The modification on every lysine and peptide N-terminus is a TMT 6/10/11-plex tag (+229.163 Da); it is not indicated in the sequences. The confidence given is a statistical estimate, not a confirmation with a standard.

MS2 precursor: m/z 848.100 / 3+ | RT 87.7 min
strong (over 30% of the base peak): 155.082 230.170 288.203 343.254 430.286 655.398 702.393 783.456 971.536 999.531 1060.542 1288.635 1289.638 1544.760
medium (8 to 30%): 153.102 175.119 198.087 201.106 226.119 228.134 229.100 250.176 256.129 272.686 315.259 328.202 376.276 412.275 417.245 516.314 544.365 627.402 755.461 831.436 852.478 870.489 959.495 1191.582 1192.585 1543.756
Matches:
1) ISPQQSEPGTPMTQEWVEIR (99%)
Mods: only the fixed ones
Chemical formula: C108[13C]4H177N28[15N]O36S
Share of listed intensity explained: 91%
Bonds covered: 16 of 19
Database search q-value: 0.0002
Labelled peaks:
y1: 175.119
y2: 288.203
y3: 417.245
y4: 516.314
y5: 702.393
y6: 831.436
y7: 959.495
y8: 1060.542
y9: 1191.582
y10: 1288.635
y13: 1543.756
b1: 343.254
b2: 430.286
b4: 655.398
b5: 783.456
b6: 870.489
b7: 999.531
b2-18: 412.275
b6-18: 852.478
a1: 315.259
a4: 627.402
a5: 755.461
a7: 971.536
internal PG: 155.082
internal PM-28: 201.106
internal PQ: 226.119
internal PM: 229.100
internal PGT: 256.129
intact tag: 230.170
y9 iso1: 1192.585
y10 iso1: 1289.638
y13 iso1: 1544.760

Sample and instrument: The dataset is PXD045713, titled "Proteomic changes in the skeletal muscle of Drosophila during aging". Biological source: Drosophila melanogaster. Sample conditions: run type: fraction series; strain: w1118; material: thorax (skeletal muscle), male; mixed conditions: age 1 week and 8 weeks; fraction: 13. The protease here was trypsin. Instrument used: Orbitrap Fusion. Fragmentation used: HCD.